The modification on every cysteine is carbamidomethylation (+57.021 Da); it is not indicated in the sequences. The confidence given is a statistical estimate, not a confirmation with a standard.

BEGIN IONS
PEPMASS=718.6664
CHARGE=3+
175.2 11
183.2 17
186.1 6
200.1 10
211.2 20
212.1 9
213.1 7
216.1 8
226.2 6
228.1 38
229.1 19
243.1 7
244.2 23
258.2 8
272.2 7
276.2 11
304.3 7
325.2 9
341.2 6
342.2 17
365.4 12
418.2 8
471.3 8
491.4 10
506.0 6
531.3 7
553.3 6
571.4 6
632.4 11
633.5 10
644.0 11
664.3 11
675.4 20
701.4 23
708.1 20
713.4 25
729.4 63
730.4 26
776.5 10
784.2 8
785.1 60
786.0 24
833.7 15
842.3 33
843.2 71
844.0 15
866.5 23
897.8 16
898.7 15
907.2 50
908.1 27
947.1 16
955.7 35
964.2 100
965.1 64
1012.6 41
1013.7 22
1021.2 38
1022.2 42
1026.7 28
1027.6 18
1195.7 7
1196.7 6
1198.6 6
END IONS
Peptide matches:
- INNEDN[Ammonia-loss]SQFKDHPTLNER	45%
- INNEDNSQ[Ammonia-loss]FKDHPTLNER	25%
- anything else	30%
Precursor neutral mass: 2152.977 Da
Peak labels, taking the likeliest candidate: {"y1": 175.2, "a2": 200.1, "b2-NH3": 211.2, "b2": 228.1, "y2": 304.3, "b3-NH3": 325.2, "b3": 342.2, "y6(2+)": 365.4, "y3": 418.2, "b4": 471.3, "y8(2+) or y12(3+)": 491.4, "y4": 531.3, "y5": 632.4, "b12(2+)": 713.4, "y6": 729.4, "y6 iso1": 730.4, "y13(2+)": 785.1, "y14-H2O(2+)": 833.7, "y14(2+)": 842.3, "y7": 866.5, "y15(2+)": 907.2, "y16(2+)": 964.2, "y17(2+)": 1021.2}

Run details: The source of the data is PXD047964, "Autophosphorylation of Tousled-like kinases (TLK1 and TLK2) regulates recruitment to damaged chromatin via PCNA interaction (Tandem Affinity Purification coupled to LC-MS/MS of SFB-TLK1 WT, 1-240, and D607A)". In terms of species, the sample is from Homo sapiens. Proteins were subjected to digestion with trypsin. Data acquired on Orbitrap Fusion Lumos. The fragment scans are low resolution (about ±0.5 m/z).